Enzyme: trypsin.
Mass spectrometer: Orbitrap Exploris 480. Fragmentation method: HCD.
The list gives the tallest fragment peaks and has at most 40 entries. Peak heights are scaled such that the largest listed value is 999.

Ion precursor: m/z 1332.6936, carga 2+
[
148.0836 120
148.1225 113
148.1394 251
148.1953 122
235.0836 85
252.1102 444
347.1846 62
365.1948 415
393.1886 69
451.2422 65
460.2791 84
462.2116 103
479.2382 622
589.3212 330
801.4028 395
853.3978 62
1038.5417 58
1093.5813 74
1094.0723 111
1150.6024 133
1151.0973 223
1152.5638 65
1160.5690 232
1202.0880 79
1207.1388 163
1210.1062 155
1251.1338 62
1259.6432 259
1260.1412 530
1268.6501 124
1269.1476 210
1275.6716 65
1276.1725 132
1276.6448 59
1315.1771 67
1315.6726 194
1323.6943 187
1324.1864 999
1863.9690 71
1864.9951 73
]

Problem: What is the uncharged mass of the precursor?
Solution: Neutral mass = 2 × (m/z − 1.00728) = 2663.373 Da.

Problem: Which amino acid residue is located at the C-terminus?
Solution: Lysine, K.

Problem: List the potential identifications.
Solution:
1. NHLNPNYELEKLREIPDEDVVK (prob. 99%)

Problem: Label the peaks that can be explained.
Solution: 235.0836 [b2-NH3], 252.1102 [b2], 347.1846 [b3-H2O], 365.1948 [b3], 451.2422 [a4], 460.2791 [y4], 462.2116 [b4-NH3], 479.2382 [b4], 589.3212 [y5], 801.4028 [y7], 853.3978 [b7], 1038.5417 [b17^2], 1093.5813 [y18^2], 1150.6024 [y19^2], 1151.0973 [y19^2+i], 1160.5690 [b19^2], 1207.1388 [y20^2], 1210.1062 [b20^2], 1251.1338 [b21-NH3^2], 1259.6432 [b21^2], 1260.1412 [b21^2+i], 1275.6716 [y21^2], 1276.1725 [y21^2+i], 1323.6943 [precursor-H2O^2], 1324.1864 [precursor-NH3^2], 1863.9690 [b15]

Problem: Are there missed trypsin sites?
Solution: n = 2; after K11 and R13.